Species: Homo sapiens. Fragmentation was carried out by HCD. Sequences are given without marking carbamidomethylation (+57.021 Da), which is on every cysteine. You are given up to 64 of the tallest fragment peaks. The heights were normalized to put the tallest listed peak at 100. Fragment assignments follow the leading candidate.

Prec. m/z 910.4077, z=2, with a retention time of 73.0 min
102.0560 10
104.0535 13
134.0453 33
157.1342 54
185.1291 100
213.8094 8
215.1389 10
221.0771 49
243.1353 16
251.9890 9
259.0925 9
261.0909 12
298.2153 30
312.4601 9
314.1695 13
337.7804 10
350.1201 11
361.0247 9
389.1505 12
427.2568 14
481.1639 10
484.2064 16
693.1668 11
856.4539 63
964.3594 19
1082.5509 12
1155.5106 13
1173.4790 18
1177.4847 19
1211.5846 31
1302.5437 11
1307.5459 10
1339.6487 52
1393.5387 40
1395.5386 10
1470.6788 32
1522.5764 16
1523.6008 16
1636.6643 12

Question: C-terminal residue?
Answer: That is aspartate (D).

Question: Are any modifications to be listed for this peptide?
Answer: No, nothing to report.

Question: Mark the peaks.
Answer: y1 +D 134.0453, y2 +S 221.0771, y3 +E 350.1201, y4 +M 481.1639, y8 964.3594, y10 +GR 1177.4847, y12 +SE 1393.5387, b2 +IA 185.1291, b3 +L 298.2153, b4 +E 427.2568, b8 856.4539, b10 +PE 1082.5509, b11 +E 1211.5846, b12 +Q 1339.6487, b13 +M 1470.6788, a2 157.1342, LE-CO internal 215.1389, LE internal 243.1353, EE internal 259.0925, ME internal 261.0909, ALE internal 314.1695, EQM internal 389.1505, PEEQ internal 484.2064, immonium E 102.0560, immonium M 104.0535

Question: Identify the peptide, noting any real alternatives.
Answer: IALESEGRPEEQMESD (very high)